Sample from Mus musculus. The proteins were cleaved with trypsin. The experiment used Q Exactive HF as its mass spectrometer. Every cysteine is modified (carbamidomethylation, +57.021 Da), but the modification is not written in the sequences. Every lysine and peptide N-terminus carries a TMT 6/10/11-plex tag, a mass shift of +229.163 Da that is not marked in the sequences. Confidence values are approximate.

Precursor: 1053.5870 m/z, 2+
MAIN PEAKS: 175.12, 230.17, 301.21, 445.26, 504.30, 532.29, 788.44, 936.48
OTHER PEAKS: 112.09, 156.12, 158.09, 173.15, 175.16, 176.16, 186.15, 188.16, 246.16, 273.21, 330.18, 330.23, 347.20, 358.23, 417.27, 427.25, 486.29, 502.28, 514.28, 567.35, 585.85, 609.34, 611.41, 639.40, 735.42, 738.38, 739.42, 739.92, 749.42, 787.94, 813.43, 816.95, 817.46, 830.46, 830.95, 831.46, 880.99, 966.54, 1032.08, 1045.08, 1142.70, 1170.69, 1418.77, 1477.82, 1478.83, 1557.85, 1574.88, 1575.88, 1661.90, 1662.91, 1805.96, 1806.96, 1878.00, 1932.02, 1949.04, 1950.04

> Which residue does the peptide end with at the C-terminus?
The residue is arginine (R).

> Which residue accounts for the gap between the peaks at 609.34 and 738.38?
A gap of 129.04 fits glutamate (E), residue mass 129.04.

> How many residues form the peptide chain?
It has 16 residues.

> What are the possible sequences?
AGSSPPSKPTEYVTAR, 99%

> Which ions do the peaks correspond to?
112.09 Imm-R-NH3, 158.09 y1-NH3, 175.12 y1, 230.17 tag ion, 246.16 y2, 273.21 a1, 301.21 b1, 330.18 y3-NH3, 330.23 a2, 347.20 y3, 358.23 b2, 417.27 a3, 427.25 b3-H2O, 445.26 b3, 504.30 a4, 514.28 b4-H2O, 532.29 b4, 585.85 b8(2+), 609.34 y5, 639.40 internal PPSK, 738.38 y6, 739.42 y11(2+), 739.92 y11(2+) M+1, 749.42 b11(2+), 787.94 y12(2+), 788.44 y12(2+) M+1, 813.43 b7, 830.95 b12(2+), 831.46 y13(2+), 936.48 y8, 1045.08 p-NH3(2+), 1142.70 a8, 1170.69 b8, 1477.82 y11, 1478.83 y11 M+1, 1557.85 y12-NH3, 1574.88 y12, 1575.88 y12 M+1, 1661.90 y13, 1662.91 y13 M+1, 1805.96 y15, 1806.96 y15 M+1